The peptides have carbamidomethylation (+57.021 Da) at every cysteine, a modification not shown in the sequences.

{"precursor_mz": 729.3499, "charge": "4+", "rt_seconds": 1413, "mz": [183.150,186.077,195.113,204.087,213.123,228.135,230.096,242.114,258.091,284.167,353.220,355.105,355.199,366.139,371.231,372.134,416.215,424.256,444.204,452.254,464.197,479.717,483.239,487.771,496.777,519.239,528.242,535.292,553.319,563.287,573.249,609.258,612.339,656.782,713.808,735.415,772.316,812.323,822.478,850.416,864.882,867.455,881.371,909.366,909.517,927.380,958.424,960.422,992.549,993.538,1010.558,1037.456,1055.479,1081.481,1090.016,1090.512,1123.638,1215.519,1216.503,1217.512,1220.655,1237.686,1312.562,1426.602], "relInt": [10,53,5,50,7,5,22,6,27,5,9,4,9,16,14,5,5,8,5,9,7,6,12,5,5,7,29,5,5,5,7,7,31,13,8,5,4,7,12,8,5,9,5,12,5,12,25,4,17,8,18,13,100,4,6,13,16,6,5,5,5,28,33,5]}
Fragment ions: y3 +CHK = 444.204 | y4 +E = 573.249 | y7 +PCK = 958.424 | y7++ = 479.717 | y8 +P = 1055.479 | y8++ = 528.242 | y9 +C = 1215.519 | y10 +P = 1312.562 | y10++ = 656.782 | y11 +N = 1426.602 | y11++ = 713.808 | y19++ = 1090.016 | b3 +KLE = 371.231 | b6 +PSG = 612.339 | b7++ +P = 355.199 | b8 +I = 822.478 | b9 +S = 909.517 | b10 +T = 1010.558 | b11 +I = 1123.638 | b12 +N = 1237.686 | y8-H2O = 1037.456 | y8-H2O++ = 519.239 | b3-H2O = 353.220 | b10-H2O = 992.549 | b10-NH3 = 993.538 | b10-H2O++ = 496.777 | b11-H2O++ = 553.319 | b12-NH3 = 1220.655 | HexNAc-H2O oxonium = 186.077 | HexNAc oxonium = 204.087 | HexHexNAc oxonium = 366.139 | Y0+++ = 850.416 | int(PP) = 195.113 | int(IN) = 228.135 | int(PC-CO) = 230.096 | int(PSG) = 242.114 | int(PC) = 258.091 | int(NPC) = 372.134 | int(STIN) = 416.215 | int(PSGPI) = 452.254 | int(PPCK) = 483.239 | int(PPCKEC) = 772.316 | int(PCKECH) = 812.323 | y19++ M+1 = 1090.512
Sequences that fit:
  KLEPSGPISTINPCPPCKECHK, carrying O-linked sugar of composition HexNAc1Hex1 (+365.132 Da) at an undetermined site (very likely)
Neutral mass: 2913.370 Da

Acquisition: Cleavage enzyme: trypsin. Tandem mass spectra were obtained on Q Exactive by means of HCD fragmentation.